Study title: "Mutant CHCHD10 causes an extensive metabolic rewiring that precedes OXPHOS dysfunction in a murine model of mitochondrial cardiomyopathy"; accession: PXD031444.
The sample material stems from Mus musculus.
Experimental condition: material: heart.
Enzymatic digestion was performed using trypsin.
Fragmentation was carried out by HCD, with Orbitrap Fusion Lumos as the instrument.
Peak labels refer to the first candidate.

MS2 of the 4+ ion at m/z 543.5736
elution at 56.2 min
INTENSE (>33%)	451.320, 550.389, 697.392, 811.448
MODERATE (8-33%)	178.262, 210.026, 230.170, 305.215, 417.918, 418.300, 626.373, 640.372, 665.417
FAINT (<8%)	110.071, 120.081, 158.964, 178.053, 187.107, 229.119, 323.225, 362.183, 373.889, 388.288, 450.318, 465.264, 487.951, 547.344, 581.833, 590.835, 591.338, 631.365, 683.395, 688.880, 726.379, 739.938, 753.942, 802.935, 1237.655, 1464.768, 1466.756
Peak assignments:
- y1, 451.320
- y2, 550.389
- y3, 665.417
- b7²⁺, 590.835
- b8²⁺, 640.372
- b9²⁺, 697.392
- b9³⁺, 465.264
- b10²⁺, 753.942
- b11²⁺, 811.448
- b7-H2O²⁺, 581.833
- b8-H2O²⁺, 631.365
- b9-NH3²⁺, 688.880
- b11-NH3²⁺, 802.935
- internal SV, 187.107
- internal LD, 229.119
- imm. F, 120.081
- tag ion, 305.215
- b7²⁺+i, 591.338
Interpretation: LEK[+304.2071]DRFSVNLDVK[+304.2071] (confidence 0.99)
PTMs: a TMTpro tag on K3 and a TMTpro tag on K13 | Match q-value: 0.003 | Protein: Alpha-crystallin B chain (Cryab, P23927) | Order not shown by the fragments: L1-S7